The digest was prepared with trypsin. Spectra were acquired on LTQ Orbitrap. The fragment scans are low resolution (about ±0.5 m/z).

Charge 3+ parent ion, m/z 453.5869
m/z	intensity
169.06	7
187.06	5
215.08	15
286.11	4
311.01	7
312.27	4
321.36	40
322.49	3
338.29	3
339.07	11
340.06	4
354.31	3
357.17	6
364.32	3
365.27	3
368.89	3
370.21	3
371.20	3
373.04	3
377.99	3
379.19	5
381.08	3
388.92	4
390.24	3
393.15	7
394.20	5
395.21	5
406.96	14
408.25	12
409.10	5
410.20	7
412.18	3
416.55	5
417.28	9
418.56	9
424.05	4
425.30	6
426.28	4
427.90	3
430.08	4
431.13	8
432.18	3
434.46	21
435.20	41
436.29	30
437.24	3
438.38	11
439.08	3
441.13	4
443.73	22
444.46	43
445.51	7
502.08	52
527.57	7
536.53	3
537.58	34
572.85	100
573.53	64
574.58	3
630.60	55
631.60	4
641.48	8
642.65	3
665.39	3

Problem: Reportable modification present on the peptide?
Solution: No, nothing to report.

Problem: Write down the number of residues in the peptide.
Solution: A total of 12 residues.

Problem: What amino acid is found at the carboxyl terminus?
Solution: It is lysine (K).

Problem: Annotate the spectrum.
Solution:
641.48  y5
321.36  y5++
502.08  y8++
537.58  y9++
572.85  y10++
630.60  y11++
215.08  b2
286.11  b3
357.17  b4
408.25  b8++
339.07  b4-H2O
443.73  y7-NH3++ or y7-H2O++
642.65  y5 13C

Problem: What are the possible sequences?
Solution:
- VDAAVFDPLRQK - firm, 99%

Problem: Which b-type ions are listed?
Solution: b2, b3, b4 and b8.

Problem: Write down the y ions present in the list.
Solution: y5, y8, y9, y10 and y11.

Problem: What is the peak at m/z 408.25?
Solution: The ion observed at m/z 408.25 is b8++. It represents the first 8 residues (VDAAVFDP), charge 2+.